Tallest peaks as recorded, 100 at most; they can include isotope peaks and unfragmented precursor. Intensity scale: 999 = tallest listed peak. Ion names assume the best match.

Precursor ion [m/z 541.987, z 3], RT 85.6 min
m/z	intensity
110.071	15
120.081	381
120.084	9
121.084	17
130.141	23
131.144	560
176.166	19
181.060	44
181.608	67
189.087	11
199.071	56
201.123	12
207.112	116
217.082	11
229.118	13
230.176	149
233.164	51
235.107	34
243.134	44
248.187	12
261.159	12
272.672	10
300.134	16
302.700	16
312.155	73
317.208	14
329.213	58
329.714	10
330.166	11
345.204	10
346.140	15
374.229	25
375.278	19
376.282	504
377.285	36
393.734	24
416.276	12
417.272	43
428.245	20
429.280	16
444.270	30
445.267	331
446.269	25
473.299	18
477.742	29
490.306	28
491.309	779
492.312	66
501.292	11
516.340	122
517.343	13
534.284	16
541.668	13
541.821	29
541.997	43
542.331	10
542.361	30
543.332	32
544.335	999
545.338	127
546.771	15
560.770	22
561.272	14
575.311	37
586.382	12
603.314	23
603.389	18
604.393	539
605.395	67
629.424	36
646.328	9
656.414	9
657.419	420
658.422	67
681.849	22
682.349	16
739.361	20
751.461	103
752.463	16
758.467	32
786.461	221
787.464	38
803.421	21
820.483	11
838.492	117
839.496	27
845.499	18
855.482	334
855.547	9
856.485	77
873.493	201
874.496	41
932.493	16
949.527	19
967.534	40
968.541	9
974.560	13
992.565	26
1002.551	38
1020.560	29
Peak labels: 120.081 F immonium | 121.084 F immonium M+1 | 130.141 reporter | 131.144 reporter | 189.087 ES-CO internal | 199.071 ES-H2O internal | 201.123 LD-CO internal | 217.082 ES internal | 229.118 LD internal | 243.134 IE internal | 302.700 y3^2+ | 317.208 b1 | 374.229 b2 | 376.282 y1 | 377.285 y1 M+1 | 417.272 a3 | 445.267 b3 | 446.269 b3 M+1 | 473.299 y2-H2O | 491.309 y2 | 492.312 y2 M+1 | 516.340 a4 | 517.343 a4 M+1 | 544.335 b4 | 545.338 b4 M+1 | 586.382 y3-H2O | 604.393 y3 | 605.395 y3 M+1 | 629.424 a5 | 657.419 b5 | 658.422 b5 M+1 | 751.461 y4 | 752.463 y4 M+1 | 758.467 a6 | 786.461 b6 | 787.464 b6 M+1 | 820.483 y5-H2O | 838.492 y5 | 839.496 y5 M+1 | 845.499 a7 | 855.482 b7-H2O | 856.485 b7-H2O M+1 | 873.493 b7 | 874.496 b7 M+1 | 949.527 y6-H2O | 967.534 y6 | 968.541 y6 M+1 | 992.565 a8 | 1002.551 b8-H2O | 1020.560 b8
Matches:
1. [TMT6plex]-SGAVIESFLDK[TMT6plex] (prob. 99%)
Protein's organism: Escherichia coli
Precursor neutral mass: 1622.939 Da
Cleavage: one end was not made by the enzyme
Residues the ladder does not order: none

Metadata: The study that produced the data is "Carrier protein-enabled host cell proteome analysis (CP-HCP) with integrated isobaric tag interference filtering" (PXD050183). Derived from Escherichia coli. Recorded for this sample: strain: DH5-alpha; material: cell lysate digest; medium: LB broth. Proteins were subjected to digestion with trypsin. The spectra come from Orbitrap Fusion, and fragmentation was by HCD.